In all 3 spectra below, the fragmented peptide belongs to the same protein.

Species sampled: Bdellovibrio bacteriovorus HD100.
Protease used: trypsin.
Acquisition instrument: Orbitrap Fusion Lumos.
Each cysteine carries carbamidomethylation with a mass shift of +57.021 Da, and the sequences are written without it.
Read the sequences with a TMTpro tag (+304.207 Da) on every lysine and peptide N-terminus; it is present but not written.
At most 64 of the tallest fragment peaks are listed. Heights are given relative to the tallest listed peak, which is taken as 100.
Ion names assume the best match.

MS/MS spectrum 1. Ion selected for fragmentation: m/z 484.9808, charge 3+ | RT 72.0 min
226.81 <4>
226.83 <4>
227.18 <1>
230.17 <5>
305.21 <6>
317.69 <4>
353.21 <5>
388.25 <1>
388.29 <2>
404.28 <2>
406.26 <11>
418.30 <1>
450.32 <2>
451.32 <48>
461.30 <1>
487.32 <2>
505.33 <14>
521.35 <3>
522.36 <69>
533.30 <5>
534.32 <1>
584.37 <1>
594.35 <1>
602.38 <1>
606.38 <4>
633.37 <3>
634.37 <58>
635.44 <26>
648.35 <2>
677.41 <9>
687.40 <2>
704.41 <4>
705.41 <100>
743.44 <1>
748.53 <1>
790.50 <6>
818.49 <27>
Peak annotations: b4 = 705.41, y2 = 522.36, b3 = 634.37, y1 = 451.32, b5 = 818.49, y3 = 635.44, b2 = 505.33, b1 = 406.26, a4 = 677.41, a5 = 790.50, intact tag = 305.21, a3 = 606.38, b2-H2O = 487.32, b4-H2O = 687.40, int(IL) = 227.18, y4 = 748.53
Possible sequences:
  TVEAILAK - 0.99

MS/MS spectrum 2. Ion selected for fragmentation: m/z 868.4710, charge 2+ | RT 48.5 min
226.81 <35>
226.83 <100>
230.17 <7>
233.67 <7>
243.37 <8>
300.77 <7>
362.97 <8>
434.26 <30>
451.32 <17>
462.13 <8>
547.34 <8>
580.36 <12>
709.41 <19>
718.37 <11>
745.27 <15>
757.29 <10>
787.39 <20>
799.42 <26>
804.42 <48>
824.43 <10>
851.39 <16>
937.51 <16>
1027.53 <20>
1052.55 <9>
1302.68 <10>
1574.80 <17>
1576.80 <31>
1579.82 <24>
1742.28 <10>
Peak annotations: b1 = 434.26, b4 = 799.42, b6 = 1027.53, y3 = 709.41, y1 = 451.32, y5 = 937.51, y2 = 580.36, y4 = 824.43, y8 = 1302.68, y6 = 1052.55, b2 = 547.34
Possible sequences:
  EIHDLDEEK - 0.99

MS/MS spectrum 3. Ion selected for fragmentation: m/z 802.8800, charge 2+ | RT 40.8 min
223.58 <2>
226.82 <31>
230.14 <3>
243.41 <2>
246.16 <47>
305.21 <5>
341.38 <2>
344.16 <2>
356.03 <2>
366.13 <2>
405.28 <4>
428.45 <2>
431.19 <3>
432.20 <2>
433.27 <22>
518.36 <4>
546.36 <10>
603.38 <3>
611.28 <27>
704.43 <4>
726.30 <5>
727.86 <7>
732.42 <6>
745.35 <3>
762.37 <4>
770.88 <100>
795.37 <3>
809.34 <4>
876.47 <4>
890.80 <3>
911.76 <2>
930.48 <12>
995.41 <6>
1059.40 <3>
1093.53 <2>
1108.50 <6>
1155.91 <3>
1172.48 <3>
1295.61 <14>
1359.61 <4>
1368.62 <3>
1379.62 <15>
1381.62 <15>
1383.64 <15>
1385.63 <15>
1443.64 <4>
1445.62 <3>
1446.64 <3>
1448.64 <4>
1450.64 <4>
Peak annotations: precursor-CH4SO 2+ = 770.88, y2 = 246.16, y5 = 611.28, b1 = 433.27, b9-CH4SO = 1295.61, b6-CH4SO = 930.48, b2 = 546.36, y9-CH4SO = 995.41, b4 = 732.42, y10-CH4SO = 1108.50, y6 = 726.30, intact tag = 305.21, b9 = 1359.61, a1 = 405.28, a4 = 704.43, a2 = 518.36, y7-CH4SO = 809.34, b3 = 603.38, y9 = 1059.40, y10 = 1172.48, y4-NH3 = 431.19, y3-NH3 = 344.16
Possible sequences:
  QIGEM(ox)DYSDAR - 0.99

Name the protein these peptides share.
Uncharacterized protein (Bd1852, Q6MLZ9).

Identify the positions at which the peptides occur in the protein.
QIGEMDYSDAR (45-55), EIHDLDEEK (75-83), TVEAILAK (200-207).

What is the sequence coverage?
28 of 265 residues, which is 11%.